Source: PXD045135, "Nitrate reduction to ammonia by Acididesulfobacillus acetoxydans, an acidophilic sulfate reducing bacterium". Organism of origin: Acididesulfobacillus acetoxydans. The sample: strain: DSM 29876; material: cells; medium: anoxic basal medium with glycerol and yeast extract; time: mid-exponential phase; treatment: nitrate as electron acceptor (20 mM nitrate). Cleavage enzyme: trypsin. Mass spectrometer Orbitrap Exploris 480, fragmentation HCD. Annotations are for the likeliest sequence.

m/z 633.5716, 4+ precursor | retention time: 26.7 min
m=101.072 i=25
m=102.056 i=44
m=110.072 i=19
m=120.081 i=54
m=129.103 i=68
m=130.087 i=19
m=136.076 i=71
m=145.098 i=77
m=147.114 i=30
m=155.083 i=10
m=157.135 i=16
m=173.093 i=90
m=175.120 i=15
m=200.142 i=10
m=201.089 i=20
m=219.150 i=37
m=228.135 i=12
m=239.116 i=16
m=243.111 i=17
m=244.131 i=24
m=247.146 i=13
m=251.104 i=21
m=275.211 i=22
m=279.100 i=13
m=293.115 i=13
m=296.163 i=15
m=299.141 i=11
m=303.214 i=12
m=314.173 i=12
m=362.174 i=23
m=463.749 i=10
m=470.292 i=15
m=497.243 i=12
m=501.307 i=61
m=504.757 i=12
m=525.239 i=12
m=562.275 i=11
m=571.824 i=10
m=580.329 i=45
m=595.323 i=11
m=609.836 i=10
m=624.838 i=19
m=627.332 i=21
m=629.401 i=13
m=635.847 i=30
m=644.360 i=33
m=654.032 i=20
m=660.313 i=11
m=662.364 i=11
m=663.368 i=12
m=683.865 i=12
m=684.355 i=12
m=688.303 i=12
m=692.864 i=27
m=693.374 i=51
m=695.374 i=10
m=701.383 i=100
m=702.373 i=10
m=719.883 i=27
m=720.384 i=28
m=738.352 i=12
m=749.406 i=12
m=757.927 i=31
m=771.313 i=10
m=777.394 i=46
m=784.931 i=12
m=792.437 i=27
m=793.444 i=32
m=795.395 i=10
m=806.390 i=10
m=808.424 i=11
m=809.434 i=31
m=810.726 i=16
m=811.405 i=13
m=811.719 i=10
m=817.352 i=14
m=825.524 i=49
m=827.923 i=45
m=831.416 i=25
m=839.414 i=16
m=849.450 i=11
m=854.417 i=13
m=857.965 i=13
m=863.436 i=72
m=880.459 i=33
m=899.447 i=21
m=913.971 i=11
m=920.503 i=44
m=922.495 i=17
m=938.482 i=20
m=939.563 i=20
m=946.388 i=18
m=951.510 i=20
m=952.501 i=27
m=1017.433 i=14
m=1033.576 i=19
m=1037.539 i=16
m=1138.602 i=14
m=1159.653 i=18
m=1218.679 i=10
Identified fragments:
147.11	y1 +K
275.21	y2 +K
501.31	y4 +PE
629.40	y5 +K
825.52	y7 +PV
939.56	y8 +N
470.29	y8++
1159.65	y10 +GY
580.33	y10++
644.36	y11++ +Q
701.38	y12++ +N
757.93	y13++ +L
793.44	y14++ +A
857.97	y15++ +E
922.50	y16++ +E
811.41	y20+++
247.15	b2 +VF
362.17	b3 +D
525.24	b4 +Y
688.30	b5 +Y
817.35	b6 +E
946.39	b7 +E
1017.43	b8 +A
129.10	y1-H2O
130.09	y1-NH3
571.82	y10-NH3++
635.85	y11-NH3++
692.86	y12-NH3++
749.41	y13-NH3++
784.93	y14-NH3++
849.45	y15-NH3++
913.97	y16-NH3++
219.15	a2
497.24	a4
296.16	internal-EAL-H2O
314.17	internal-EAL
101.07	immonium Q
102.06	immonium E
120.08	immonium F
136.08	immonium Y
Putative IDs:
* VFDYYEEALNQGYNPVKPEKK	99%
Mods: none; Molecular formula: C117H171N27O36; Error: +7.6 ppm; Share of listed intensity explained: 46%; Bonds covered: 17 of 20; Species: Acididesulfobacillus acetoxydans; Precursor neutral mass: 2530.257 Da; Order not shown by the fragments: G12-Y13, P15-V16, P18-E19
Probable co-eluting peptide: TAATDGYNAIQVGFGEKR (3+), giving b2 173.09, y1 175.12, b3 244.13, y2 303.21, y6 693.37, y7 792.44, y8 920.50